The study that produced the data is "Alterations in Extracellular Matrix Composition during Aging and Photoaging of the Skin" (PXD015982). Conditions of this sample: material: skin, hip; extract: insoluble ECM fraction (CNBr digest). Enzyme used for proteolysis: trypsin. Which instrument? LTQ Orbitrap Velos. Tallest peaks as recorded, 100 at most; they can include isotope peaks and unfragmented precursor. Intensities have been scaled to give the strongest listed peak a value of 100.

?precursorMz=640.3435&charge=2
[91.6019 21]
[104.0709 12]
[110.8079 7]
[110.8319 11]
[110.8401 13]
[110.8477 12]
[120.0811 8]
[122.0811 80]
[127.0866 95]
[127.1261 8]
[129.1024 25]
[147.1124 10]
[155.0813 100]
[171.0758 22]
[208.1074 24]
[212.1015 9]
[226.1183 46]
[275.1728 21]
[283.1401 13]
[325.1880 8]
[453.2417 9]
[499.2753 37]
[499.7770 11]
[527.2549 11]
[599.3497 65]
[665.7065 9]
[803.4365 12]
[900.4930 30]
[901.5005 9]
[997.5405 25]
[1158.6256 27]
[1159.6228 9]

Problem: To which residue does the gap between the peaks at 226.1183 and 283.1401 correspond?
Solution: The gap amounts to 57.0218; the matching residue is glycine (G) at residue mass 57.0215.

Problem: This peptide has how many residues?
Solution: 15 amino acid residues.

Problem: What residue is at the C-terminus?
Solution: Lysine (K).

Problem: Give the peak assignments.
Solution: 120.0811: Imm-F | 127.0866: a2 | 129.1024: y1-H2O | 147.1124: y1 | 155.0813: b2 | 208.1074: b3-H2O | 226.1183: b3 | 275.1728: y3 | 283.1401: b4 | 325.1880: PGAV internal | 453.2417: PGAVGA internal | 499.2753: y11++ | 499.7770: y11++ isotope | 599.3497: y7 | 803.4365: y9 | 900.4930: y10 | 901.5005: y10 isotope | 997.5405: y11

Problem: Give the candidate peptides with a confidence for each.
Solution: GPAGPPGFPGAVGAK - 99%

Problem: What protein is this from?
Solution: Collagen alpha-1(I) chain (COL1A1, P02452), residues 338 to 352.

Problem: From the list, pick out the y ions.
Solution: y1, y3, y7, y9, y10 and y11.